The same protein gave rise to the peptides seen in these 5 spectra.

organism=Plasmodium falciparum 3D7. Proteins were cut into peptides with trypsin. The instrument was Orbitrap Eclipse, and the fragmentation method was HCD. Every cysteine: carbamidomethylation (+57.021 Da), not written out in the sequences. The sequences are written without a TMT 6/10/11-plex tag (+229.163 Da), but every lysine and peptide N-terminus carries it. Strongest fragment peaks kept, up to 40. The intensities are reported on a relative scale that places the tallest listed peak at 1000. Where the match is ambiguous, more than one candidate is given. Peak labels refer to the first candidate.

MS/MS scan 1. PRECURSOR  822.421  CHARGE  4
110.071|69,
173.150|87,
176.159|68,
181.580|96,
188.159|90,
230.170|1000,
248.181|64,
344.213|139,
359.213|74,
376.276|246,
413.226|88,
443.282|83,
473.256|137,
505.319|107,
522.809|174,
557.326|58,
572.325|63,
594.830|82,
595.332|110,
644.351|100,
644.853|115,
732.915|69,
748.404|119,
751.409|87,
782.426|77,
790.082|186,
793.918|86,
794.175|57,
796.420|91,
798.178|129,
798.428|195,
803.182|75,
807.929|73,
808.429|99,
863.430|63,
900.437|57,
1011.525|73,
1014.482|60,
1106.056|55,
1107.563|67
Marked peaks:
| m/z | ion |
|---|---|
| 230.17 | intact tag |
| 344.21 | b1 |
| 376.28 | y1 |
| 473.26 | b2 |
| 505.32 | y2 |
| 522.81 | b5²⁺ |
| 572.33 | b3 |
| 644.35 | b7²⁺ |
| 644.85 | b7²⁺ isotope |
| 748.40 | y4 |
| 807.93 | b10²⁺ |
| 808.43 | b10²⁺ isotope |
| 863.43 | y5 |
Match: NEVKDENVNNIGKS(+79.97)DDNEEK
Estimated probability: 99%
Other contenders: none found

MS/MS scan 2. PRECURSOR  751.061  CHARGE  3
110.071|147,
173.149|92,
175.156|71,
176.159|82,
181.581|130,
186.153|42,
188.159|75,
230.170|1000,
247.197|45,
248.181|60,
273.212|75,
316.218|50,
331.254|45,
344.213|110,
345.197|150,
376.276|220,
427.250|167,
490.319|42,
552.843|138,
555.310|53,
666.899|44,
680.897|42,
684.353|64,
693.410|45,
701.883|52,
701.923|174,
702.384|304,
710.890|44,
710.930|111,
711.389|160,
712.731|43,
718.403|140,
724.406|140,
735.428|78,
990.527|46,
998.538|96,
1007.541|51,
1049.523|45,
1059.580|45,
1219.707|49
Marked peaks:
| m/z | ion |
|---|---|
| 110.07 | immonium H |
| 230.17 | intact tag |
| 316.22 | a1 |
| 344.21 | b1 |
| 376.28 | y1 |
| 427.25 | b2-H3PO4 |
| 552.84 | y5²⁺ |
| 555.31 | b3-H3PO4 |
| 666.90 | y7²⁺ |
| 684.35 | b4-H3PO4 |
| 718.40 | precursor-H3PO4³⁺ |
| 735.43 | y8²⁺ |
| 1049.52 | b7-H3PO4 |
| 1219.71 | y6 |
Match: NT(+79.97)QEHIDNEQKK
Estimated probability: 99%
Other contenders: none found

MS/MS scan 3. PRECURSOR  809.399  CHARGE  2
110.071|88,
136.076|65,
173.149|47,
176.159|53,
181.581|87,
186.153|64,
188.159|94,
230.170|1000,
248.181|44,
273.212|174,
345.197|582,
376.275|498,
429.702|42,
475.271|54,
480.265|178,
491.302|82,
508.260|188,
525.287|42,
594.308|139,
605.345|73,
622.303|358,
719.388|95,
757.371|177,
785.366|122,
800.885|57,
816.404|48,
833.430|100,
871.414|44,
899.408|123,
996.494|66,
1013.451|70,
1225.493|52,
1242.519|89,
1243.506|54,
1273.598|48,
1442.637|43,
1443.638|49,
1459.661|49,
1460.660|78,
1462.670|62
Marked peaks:
| m/z | ion |
|---|---|
| 136.08 | immonium Y |
| 230.17 | intact tag |
| 345.20 | b1 |
| 376.28 | y1 |
| 480.27 | a2 |
| 491.30 | y2 |
| 508.26 | b2 |
| 594.31 | a3 |
| 605.35 | y3 |
| 622.30 | b3 |
| 719.39 | y4 |
| 757.37 | a4 |
| 785.37 | b4 |
| 800.89 | precursor-NH3²⁺ |
| 816.40 | y5-NH3 |
| 833.43 | y5 |
| 871.41 | a5 |
| 899.41 | b5 |
| 996.49 | y6 |
| 1013.45 | b6 |
| 1225.49 | b8-NH3 |
| 1242.52 | b8 |
| 1273.60 | y8 |
Match: DYNYNNNDK
Estimated probability: 99%
Other contenders: none found

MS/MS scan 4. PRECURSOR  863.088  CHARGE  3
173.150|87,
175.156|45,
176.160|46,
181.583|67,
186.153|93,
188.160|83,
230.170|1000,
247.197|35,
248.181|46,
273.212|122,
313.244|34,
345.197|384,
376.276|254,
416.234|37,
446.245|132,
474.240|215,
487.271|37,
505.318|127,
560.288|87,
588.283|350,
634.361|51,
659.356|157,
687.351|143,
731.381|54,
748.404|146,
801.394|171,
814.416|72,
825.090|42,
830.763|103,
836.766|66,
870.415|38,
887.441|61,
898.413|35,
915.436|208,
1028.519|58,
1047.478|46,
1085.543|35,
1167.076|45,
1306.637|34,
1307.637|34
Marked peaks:
| m/z | ion |
|---|---|
| 230.17 | intact tag |
| 345.20 | b1 |
| 376.28 | y1 |
| 446.25 | a2 |
| 474.24 | b2 |
| 505.32 | y2 |
| 560.29 | a3 |
| 588.28 | b3 |
| 634.36 | y3 |
| 659.36 | a4 |
| 687.35 | b4 |
| 731.38 | y4-NH3 |
| 748.40 | y4 |
| 801.39 | b5 |
| 887.44 | a6 |
| 898.41 | b6-NH3 |
| 915.44 | b6 |
| 1028.52 | b7 |
| 1047.48 | y7-H3PO4 |
| 1085.54 | b8 |
Match: DENVNNIGKS(+79.97)DDNEEK
Estimated probability: 99%
Other contenders: none found

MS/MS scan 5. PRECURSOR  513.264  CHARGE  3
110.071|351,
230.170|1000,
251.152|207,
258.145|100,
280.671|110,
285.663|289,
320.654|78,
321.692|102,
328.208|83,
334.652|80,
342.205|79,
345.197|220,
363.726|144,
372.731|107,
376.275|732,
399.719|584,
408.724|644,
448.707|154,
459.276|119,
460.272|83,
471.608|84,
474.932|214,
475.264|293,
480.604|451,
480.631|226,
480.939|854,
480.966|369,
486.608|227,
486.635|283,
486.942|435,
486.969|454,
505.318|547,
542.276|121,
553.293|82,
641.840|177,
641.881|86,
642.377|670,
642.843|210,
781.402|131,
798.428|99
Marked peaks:
| m/z | ion |
|---|---|
| 110.07 | immonium H |
| 230.17 | intact tag |
| 251.15 | b2²⁺ |
| 285.66 | b3-H3PO4²⁺ |
| 321.69 | y3²⁺ |
| 334.65 | b3²⁺ |
| 342.21 | b4-H3PO4²⁺ |
| 345.20 | b1 |
| 376.28 | y1 |
| 399.72 | b5-H3PO4²⁺ |
| 448.71 | b5²⁺ |
| 480.60 | precursor-H3PO4³⁺ |
| 505.32 | y2 |
| 642.38 | y3 |
| 798.43 | b5-H3PO4 |
Match: DRS(+79.97)LDHEK
Estimated probability: 99%
Other contenders: none found

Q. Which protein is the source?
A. peptidylprolyl isomerase (PF3D7_0812500, Q8IAW1).

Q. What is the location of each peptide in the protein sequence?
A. NEVKDENVNNIGKSDDNEEK (112-131), DENVNNIGKSDDNEEK (116-131), DYNYNNNDK (348-356), NTQEHIDNEQKK (460-471), DRSLDHEK (849-856).

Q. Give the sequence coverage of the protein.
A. 49 of 958 residues covered (5%).